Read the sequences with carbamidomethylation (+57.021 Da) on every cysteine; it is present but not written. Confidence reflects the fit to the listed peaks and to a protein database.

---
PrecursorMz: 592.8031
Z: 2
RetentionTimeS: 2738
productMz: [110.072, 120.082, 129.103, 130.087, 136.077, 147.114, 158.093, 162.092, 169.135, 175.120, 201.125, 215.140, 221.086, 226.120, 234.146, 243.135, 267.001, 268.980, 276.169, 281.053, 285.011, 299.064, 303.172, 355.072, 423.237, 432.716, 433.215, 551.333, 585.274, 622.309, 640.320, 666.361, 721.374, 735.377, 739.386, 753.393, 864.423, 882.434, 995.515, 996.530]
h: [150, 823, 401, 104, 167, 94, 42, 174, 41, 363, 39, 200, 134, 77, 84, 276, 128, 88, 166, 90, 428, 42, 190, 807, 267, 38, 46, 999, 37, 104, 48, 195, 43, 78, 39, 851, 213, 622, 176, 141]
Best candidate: [Acetyl]-FIESDKFTR (very high)
Modified residues: acetylation on the N-terminus; Molecular formula: C54H81N13O17; Theoretical neutral mass: 1183.5873 Da; Matched intensity: 63%; Cleavages seen: 8 of 8; Taxon: Homo sapiens; Observed mass: 1183.592 Da; Order not shown by the fragments: none
Annotation:
| m/z | ion |
|---|---|
| 120.082 | immonium F |
| 158.093 | y1-NH3+ |
| 162.092 | a1+ |
| 175.120 | y1+ |
| 215.140 | int. IE-CO |
| 243.135 | int. IE |
| 276.169 | y2+ |
| 303.172 | b2+ |
| 423.237 | y3+ |
| 432.716 | y7-H2O++ |
| 551.333 | y4+ |
| 666.361 | y5+ |
| 735.377 | y6-H2O+ |
| 753.393 | y6+ |
| 864.423 | y7-H2O+ |
| 882.434 | y7+ |
| 995.515 | y8+ |

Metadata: In terms of species, the sample is from Homo sapiens. Digestion: trypsin. The peptide ions were fragmented by HCD.